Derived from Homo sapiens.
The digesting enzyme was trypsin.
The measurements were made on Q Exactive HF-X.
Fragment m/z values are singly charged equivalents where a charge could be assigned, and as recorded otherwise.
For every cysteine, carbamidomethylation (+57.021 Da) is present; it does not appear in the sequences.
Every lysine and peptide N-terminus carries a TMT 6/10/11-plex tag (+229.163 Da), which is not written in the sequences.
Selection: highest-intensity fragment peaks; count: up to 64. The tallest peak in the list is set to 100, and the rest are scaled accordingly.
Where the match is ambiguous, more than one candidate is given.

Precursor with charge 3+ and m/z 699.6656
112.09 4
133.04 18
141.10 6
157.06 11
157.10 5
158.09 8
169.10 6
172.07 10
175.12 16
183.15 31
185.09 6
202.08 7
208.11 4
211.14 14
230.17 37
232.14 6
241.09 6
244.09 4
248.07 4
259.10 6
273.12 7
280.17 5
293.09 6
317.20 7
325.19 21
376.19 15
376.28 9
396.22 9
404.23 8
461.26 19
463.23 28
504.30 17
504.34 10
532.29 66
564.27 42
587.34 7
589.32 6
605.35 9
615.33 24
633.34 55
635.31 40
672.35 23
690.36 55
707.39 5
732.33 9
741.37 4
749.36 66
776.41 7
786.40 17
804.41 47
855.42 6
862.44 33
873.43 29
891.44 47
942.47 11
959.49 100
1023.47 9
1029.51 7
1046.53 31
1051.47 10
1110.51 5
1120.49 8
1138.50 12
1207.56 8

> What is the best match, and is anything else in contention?
SSGATGNSCSPLNATSGSGR (99%)

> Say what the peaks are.
* 175.12 = y1
* 232.14 = y2
* 376.19 = y4
* 463.23 = y5
* 564.27 = y6
* 635.31 = y7
* 749.36 = y8
* 862.44 = y9
* 959.49 = y10
* 1046.53 = y11
* 317.20 = b1
* 404.23 = b2
* 461.26 = b3
* 532.29 = b4
* 633.34 = b5
* 690.36 = b6
* 804.41 = b7
* 891.44 = b8
* 1051.47 = b9
* 1138.50 = b10
* 158.09 = y1-NH3
* 732.33 = y8-NH3
* 942.47 = y10-NH3
* 615.33 = b5-H2O
* 672.35 = b6-H2O
* 786.40 = b7-H2O
* 873.43 = b8-H2O
* 1120.49 = b10-H2O
* 504.30 = a4
* 605.35 = a5
* 776.41 = a7
* 1023.47 = a9
* 1110.51 = a10
* 157.10 = int. SP-CO
* 172.07 = int. GN
* 183.15 = int. PL-CO
* 185.09 = int. SP
* 202.08 = int. NS
* 211.14 = int. PL
* 241.09 = int. GNS-H2O
* 248.07 = int. SC
* 259.10 = int. GNS
* 273.12 = int. TGN
* 325.19 = int. PLN
* 396.22 = int. PLNA
* 112.09 = imm(R-NH3)
* 133.04 = imm(C(cam))
* 230.17 = tag ion

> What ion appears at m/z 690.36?
The ion b6 gives the peak at m/z 690.36; it corresponds to the first 6 residues (SSGATG), charge 1+.

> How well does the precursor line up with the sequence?
m/z (calc) = 699.6658; error = -0.3 ppm.

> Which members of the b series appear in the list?
b1, b2, b3, b4, b5, b6, b7, b8, b9 and b10.